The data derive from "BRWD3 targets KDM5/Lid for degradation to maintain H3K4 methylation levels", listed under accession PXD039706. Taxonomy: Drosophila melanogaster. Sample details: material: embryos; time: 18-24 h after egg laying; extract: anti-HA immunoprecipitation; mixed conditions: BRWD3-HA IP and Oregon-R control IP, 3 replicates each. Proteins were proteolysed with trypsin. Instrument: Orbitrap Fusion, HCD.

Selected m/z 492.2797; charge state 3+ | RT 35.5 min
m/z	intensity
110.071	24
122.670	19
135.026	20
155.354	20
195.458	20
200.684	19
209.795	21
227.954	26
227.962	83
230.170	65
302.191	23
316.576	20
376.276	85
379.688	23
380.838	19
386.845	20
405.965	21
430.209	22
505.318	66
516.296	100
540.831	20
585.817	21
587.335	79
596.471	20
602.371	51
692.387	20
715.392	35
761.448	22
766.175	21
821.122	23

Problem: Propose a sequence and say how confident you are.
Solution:
1. (tmt)-AASGAQASPEK(tmt) [almost certain]

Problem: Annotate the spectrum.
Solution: 230.170 cleaved tag | 376.276 y_1 | 505.318 y_2 | 516.296 b_4 | 587.335 b_5 | 602.371 y_3 | 715.392 b_6

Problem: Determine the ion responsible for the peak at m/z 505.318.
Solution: That peak, m/z 505.318, is y_2: the last 2 residues (EK), charge 1+.

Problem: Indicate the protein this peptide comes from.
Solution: Stretchin-Mlck, isoform U (Strn-Mlck, A0A0B4KG35), residues 947 to 957.

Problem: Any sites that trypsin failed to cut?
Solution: None present.